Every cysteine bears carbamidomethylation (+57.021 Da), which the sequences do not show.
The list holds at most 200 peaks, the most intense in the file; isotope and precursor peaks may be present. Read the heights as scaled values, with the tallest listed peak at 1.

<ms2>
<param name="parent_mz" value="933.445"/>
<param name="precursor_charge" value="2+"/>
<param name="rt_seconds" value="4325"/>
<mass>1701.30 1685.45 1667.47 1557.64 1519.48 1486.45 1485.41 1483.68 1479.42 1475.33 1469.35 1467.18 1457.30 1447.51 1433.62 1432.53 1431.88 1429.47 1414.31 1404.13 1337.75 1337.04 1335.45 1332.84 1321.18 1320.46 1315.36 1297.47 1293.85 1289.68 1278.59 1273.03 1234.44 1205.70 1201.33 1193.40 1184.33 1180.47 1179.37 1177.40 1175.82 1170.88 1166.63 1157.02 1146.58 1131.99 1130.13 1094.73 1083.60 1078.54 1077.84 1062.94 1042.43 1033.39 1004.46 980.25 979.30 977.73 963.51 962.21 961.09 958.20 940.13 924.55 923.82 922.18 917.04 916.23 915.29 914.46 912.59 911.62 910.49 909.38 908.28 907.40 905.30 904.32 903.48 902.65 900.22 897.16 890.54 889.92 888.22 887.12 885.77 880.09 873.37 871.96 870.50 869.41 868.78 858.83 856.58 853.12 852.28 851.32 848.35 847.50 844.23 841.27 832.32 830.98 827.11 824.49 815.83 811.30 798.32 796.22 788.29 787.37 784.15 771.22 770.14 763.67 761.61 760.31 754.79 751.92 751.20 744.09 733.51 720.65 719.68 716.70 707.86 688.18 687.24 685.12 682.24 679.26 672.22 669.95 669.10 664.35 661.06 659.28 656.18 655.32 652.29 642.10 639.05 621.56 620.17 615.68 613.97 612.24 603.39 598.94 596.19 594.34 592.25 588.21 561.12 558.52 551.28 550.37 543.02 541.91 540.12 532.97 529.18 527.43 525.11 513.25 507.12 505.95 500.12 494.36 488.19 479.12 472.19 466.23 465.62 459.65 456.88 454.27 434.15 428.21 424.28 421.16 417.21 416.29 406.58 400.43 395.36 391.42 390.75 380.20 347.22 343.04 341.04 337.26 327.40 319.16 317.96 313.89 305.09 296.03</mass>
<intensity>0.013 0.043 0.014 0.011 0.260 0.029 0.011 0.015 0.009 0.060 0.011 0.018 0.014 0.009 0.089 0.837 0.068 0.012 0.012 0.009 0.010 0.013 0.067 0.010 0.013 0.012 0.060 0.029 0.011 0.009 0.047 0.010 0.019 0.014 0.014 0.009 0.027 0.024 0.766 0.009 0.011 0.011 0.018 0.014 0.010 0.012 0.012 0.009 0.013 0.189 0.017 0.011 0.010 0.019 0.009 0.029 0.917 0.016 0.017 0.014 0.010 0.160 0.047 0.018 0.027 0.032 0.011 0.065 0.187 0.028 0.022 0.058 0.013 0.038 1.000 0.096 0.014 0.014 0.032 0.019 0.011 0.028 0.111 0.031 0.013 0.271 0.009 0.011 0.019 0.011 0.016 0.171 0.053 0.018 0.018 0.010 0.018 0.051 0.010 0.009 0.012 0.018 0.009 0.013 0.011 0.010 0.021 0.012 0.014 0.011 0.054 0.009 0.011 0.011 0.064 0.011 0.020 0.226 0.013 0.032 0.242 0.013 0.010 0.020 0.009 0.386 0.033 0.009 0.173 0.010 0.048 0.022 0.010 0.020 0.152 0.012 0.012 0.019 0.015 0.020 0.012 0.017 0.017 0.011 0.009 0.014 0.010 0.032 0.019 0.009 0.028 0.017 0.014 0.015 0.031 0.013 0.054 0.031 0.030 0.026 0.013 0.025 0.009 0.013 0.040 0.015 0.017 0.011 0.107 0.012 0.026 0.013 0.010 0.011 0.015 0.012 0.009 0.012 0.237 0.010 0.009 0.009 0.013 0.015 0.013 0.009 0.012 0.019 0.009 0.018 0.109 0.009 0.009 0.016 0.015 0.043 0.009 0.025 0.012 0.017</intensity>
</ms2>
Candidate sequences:
  CWSPGVTVAPEMCPIR[+6.0201] | 99%
Bond coverage: 12 of 15; Protein: Fibrillin-1 (Fbn1, Q61554); Position in protein: 365-380; Protein's organism: Mus musculus; Measured neutral mass: 1864.875 Da; Stretches of unproven order: C1-W2, P10-E11, P14-I15
Peak labels:
- b2+, 347.22
- b3+, 434.15
- y4-H2O+, 532.97
- y4+, 551.28
- b6-H2O+, 669.10
- b6-H2O+ M+1, 669.95
- y5+, 682.24
- b6+, 687.24
- b6+ M+1, 688.18
- y13++, 716.70
- y14-H2O++, 751.20
- y14++ or a7+, 760.31
- b7-H2O+, 770.14
- b7-H2O+ M+1, 771.22
- b7+, 788.29
- b8-H2O+, 869.41
- b8-H2O+ M+1, 870.50
- b8+, 887.12
- b8+ M+1, 888.22
- y7+, 908.28
- y7+ M+1, 909.38
- b9-H2O+, 940.13
- b9+, 958.20
- y8+, 979.30
- y8+ M+1, 980.25
- y9+, 1078.54
- y10+, 1179.37
- y10+ M+1, 1180.47
- b11+, 1184.33
- y11+, 1278.59
- b12-H2O+, 1297.47
- b12+, 1315.36
- y12+, 1335.45
- y13+, 1432.53
- y13+ M+1, 1433.62
- b13+, 1475.33
- y14+, 1519.48
- b15+, 1685.45

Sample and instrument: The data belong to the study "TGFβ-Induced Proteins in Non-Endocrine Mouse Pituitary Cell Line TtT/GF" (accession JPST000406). The material is from Mus musculus. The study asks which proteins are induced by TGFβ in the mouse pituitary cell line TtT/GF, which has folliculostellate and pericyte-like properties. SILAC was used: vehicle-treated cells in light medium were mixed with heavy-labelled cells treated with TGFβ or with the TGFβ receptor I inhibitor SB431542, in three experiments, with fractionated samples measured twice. Protein digestion was performed with trypsin. Tandem mass spectra were obtained on LTQ Orbitrap. Fragment masses are of low resolution, good to about 0.5 m/z.